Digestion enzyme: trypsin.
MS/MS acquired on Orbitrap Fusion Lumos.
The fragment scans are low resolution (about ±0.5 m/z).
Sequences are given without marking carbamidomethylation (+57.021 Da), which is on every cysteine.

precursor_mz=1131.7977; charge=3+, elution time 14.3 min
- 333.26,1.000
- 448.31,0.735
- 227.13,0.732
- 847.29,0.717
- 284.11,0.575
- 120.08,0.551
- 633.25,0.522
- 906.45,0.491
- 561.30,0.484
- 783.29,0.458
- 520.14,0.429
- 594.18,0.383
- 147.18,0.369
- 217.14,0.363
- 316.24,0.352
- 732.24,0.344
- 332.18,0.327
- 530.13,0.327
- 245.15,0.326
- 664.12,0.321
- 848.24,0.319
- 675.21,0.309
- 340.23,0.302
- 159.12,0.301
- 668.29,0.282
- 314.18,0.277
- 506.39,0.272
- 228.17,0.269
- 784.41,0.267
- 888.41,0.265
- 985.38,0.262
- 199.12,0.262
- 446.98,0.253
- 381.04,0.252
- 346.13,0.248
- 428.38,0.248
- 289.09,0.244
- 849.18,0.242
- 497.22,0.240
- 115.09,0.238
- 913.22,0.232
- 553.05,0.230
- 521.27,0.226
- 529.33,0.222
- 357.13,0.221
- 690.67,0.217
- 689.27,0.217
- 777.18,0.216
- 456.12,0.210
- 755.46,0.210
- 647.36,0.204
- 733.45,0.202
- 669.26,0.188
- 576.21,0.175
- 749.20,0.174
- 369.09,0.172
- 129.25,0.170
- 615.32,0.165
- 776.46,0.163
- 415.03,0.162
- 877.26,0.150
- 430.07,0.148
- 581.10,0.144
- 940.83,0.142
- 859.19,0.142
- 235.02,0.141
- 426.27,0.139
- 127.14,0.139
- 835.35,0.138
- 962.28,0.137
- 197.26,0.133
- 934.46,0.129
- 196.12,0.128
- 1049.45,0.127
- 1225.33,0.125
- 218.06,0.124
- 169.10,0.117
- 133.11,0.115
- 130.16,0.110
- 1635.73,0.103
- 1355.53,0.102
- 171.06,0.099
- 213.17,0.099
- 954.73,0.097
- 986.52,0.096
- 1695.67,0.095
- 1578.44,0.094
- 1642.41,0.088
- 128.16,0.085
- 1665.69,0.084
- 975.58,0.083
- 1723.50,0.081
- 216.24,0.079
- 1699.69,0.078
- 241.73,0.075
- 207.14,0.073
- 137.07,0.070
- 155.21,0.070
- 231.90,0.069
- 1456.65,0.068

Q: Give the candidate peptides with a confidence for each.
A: M(ox)RSEPDDSDPFSFDGPEIMGCTGCQIDWK
Confidence in the match: 99%

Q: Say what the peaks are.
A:
* 120.08 = F immonium
* 147.18 = y1
* 159.12 = W immonium
* 196.12 = b3++
* 333.26 = y2
* 448.31 = y3
* 520.14 = b4
* 561.30 = y4
* 647.36 = b11++
* 689.27 = y5
* 732.24 = b6
* 847.29 = b7
* 848.24 = b7 13C
* 888.41 = y7-H2O
* 906.45 = y7
* 934.46 = b8
* 1049.45 = b9
* 1355.53 = y11
* 1699.69 = b15

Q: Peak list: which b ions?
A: b3, b4, b6, b7, b8, b9, b11 and b15.